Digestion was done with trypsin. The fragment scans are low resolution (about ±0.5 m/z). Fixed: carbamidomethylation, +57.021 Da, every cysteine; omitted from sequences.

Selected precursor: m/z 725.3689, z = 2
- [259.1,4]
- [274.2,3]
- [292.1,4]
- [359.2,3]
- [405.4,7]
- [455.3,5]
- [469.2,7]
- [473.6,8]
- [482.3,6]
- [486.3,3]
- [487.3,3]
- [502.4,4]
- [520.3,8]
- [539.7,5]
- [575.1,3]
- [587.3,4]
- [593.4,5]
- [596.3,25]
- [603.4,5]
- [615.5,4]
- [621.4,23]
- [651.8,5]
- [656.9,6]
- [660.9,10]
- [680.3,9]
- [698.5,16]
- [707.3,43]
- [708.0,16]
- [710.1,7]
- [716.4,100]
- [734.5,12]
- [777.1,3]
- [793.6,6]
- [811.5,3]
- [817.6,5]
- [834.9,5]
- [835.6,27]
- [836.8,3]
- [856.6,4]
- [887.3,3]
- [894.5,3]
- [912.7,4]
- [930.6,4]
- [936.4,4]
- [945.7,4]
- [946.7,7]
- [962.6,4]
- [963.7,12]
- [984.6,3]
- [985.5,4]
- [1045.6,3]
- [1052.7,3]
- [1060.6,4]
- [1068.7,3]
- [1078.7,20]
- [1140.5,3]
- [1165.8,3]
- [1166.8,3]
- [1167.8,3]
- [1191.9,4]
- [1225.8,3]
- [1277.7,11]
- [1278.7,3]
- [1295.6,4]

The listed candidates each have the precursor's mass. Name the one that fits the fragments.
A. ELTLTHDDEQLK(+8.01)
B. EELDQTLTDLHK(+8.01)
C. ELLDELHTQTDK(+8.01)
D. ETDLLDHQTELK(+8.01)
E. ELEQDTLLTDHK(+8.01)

Selected: B, EELDQTLTDLHK(+8.01). The b and y ion matches total 3 for A, 20 for B, 2 for C, 2 for D and 10 for E.

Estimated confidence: 99%
What each peak is: 259.1: b2 | 274.2: y2-H2O | 405.4: y3 | 473.6: y8-H2O^2+ | 482.3: y8^2+ | 502.4: y4-H2O | 520.3: y4 | 596.3: y10^2+ | 603.4: y5-H2O | 615.5: b5 | 621.4: y5 | 660.9: y11^2+ | 698.5: b6-H2O | 734.5: y6 | 811.5: b7-H2O | 817.6: y7-H2O | 835.6: y7 | 930.6: b8 | 945.7: y8-H2O | 946.7: y8-NH3 | 963.7: y8 | 1045.6: b9 | 1060.6: y9-H2O | 1078.7: y9 | 1140.5: b10-H2O | 1277.7: b11-H2O | 1295.6: b11